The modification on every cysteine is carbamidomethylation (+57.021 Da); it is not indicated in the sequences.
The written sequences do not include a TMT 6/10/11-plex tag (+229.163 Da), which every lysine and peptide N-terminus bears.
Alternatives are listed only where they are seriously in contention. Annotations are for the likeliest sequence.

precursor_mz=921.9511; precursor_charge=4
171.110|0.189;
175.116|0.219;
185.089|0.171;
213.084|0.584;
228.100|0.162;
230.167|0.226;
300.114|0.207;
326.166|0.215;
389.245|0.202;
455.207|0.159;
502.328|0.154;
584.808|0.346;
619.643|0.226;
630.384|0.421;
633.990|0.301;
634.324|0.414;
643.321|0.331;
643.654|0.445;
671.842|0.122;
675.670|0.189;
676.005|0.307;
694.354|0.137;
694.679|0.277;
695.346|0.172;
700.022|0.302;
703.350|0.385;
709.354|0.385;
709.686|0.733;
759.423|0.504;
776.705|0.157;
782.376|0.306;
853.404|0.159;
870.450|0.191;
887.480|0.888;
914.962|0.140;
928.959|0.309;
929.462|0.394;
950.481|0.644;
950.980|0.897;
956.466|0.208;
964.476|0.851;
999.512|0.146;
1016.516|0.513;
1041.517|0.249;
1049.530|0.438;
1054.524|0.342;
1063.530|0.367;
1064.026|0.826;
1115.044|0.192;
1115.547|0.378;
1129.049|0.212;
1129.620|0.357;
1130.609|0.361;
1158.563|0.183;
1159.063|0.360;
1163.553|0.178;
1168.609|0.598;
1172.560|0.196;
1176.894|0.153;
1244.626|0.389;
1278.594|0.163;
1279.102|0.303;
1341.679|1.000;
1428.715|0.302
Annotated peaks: 1341.679 is y11, 887.480 is y7, 964.476 is b14(2+), 1064.026 is b16(2+) iso1, 709.686 is b16(3+) iso1, 1168.609 is b6, 213.084 is PD internal, 1016.516 is y8, 759.423 is y6, 643.654 is b14(3+) iso1, 630.384 is y5, 929.462 is b13(2+) iso1, 1244.626 is y10, 709.354 is b16(3+), 1063.530 is b16(2+), 584.808 is b6(2+), 1054.524 is b16-H2O(2+), 643.321 is b14(3+), 928.959 is b13(2+), 676.005 is b15(3+) iso1, 1279.102 is b20(2+) iso1, 1428.715 is y12, 230.167 is intact tag, 619.643 is b13(3+), 175.116 is y1, 326.166 is PDL internal, 1129.049 is b17(2+), 300.114 is SPD internal, 389.245 is y3, 1172.560 is b18(2+), 870.450 is y7-NH3, 675.670 is b15(3+), 1163.553 is b18-H2O(2+), 185.089 is SP internal, 1278.594 is b20(2+), 455.207 is PDLE internal, 502.328 is y4
Peptide: SKYSEDSRETTGGAPTMSPDLEQEQLTIR (prob. 99%)
Theoretical neutral mass: 3683.8354 Da; Explained intensity: 64%; From protein: Reticulon-3 (Rtn3, Q9ES97); Neutral mass: 3683.775 Da; Stretches of unproven order: S1-D6, S7-G13, T27-I28

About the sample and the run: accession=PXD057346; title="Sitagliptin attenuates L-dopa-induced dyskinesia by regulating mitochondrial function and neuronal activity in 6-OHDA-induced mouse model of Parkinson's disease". Organism of origin: Mus musculus. Conditions of this sample: run type: fraction series; material: striatum; mixed conditions: vehicle + L-dopa and sitagliptin + L-dopa; fraction: fraction 09. The protein sample was treated with trypsin for digestion. The fragmentation method was HCD, and the measurements were made on Orbitrap Exploris 240.